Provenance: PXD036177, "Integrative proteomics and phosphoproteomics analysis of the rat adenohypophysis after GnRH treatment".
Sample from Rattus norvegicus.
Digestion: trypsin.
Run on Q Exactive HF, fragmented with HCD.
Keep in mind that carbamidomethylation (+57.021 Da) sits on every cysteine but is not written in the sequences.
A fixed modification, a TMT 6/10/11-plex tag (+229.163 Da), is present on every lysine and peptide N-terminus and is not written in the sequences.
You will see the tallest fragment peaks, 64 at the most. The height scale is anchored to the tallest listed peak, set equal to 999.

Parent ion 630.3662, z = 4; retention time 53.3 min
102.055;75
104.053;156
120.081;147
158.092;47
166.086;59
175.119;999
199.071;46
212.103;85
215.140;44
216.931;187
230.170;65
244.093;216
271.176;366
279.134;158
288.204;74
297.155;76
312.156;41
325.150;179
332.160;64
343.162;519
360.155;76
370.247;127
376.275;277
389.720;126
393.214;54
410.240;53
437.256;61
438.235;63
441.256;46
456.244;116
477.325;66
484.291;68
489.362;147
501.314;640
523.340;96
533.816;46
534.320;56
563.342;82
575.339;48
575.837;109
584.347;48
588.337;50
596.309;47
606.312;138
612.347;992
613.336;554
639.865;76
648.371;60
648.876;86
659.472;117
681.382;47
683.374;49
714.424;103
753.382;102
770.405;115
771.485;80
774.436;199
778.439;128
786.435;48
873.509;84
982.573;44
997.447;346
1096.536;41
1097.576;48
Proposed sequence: VFSPNVVNLTLVDLPGM(+15.99)TK, probability 90%
Modified residues: oxidation on M17; Formula: C109[13C]8H194N24[15N]2O32S; Precursor error: +3.0 ppm; Cleavages seen: 7 of 18; Measured neutral mass: 2517.436 Da; Order not fixed by the main ion series: V1-S3, P4-N5, V7-L14, G16-M17
Fragment matches: 376.28 [y1]; 774.44 [b5]; 104.05 [Imm-M]; 120.08 [Imm-F]; 778.44 [y5]; 389.72 [y5(2+)]; 873.51 [b6]; 563.34 [b3]; 477.33 [y2]; 230.17 [whole tag]; 437.26 [y6-18(2+)]; 681.38 [y4]